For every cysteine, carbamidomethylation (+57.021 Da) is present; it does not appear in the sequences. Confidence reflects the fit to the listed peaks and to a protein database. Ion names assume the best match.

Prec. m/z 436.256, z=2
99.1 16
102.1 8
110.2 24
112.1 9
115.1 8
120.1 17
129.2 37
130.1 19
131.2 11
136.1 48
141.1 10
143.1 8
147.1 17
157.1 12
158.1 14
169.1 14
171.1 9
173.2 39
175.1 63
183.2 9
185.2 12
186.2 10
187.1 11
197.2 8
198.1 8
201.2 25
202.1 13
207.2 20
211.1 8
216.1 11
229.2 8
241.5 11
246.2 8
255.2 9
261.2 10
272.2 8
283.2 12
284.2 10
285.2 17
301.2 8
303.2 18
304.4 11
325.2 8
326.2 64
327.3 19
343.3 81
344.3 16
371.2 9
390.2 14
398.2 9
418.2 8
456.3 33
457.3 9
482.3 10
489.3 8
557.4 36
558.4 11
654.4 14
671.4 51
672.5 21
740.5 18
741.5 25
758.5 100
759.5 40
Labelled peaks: 157.1: y1-H2O | 158.1: y1-NH3 | 173.2: a2 | 175.1: y1 | 183.2: b2-H2O | 201.2: b2 | 229.2: y2-NH3 | 246.2: y2 | 325.2: y3-H2O | 326.2: y3-NH3 | 343.3: y3 | 456.3: y4 | 457.3: y4 isotope | 557.4: y5 | 558.4: y5 isotope | 654.4: y6-NH3 | 671.4: y6 | 672.5: y6 isotope | 740.5: y7-H2O | 741.5: y7-NH3 | 758.5: y7 | 759.5: y7 isotope
Proposed peptide: ISNTLPAR - confident
PTMs: none
Chemical formula: C37H66N12O12
Calculated mass: 870.4923 Da
Matched intensity: 55%
Cleavages seen: 7 of 7
Protein: fumarate reductase (NADH) (Tb05.28F8.460, Q57W38)
Species: Trypanosoma brucei
Precursor neutral mass: 870.497 Da
Order not shown by the fragments: none

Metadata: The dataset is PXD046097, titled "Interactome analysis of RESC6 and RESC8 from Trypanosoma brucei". Sample origin: Trypanosoma brucei. The study asks how the organizer protein RESC14 shapes protein interactions within the RNA editing substrate binding complex in Trypanosoma brucei mitochondria. RESC6 and RESC8 were TurboID-tagged in a RESC14 RNAi background, biotinylated mitochondrial proteins were pulled down with streptavidin, and the parental 29-13 cells served as the negative control. Experimental condition: strain: procyclic form 29-13; material: mitochondrial extract; extract: streptavidin pulldown of biotinylated proteins; genotype: RESC8-TurboID, RESC14 RNAi. The protein sample was treated with trypsin for digestion. Mass spectrometer Orbitrap Fusion Lumos, fragmentation HCD. Fragment masses are of low resolution, good to about 0.5 m/z.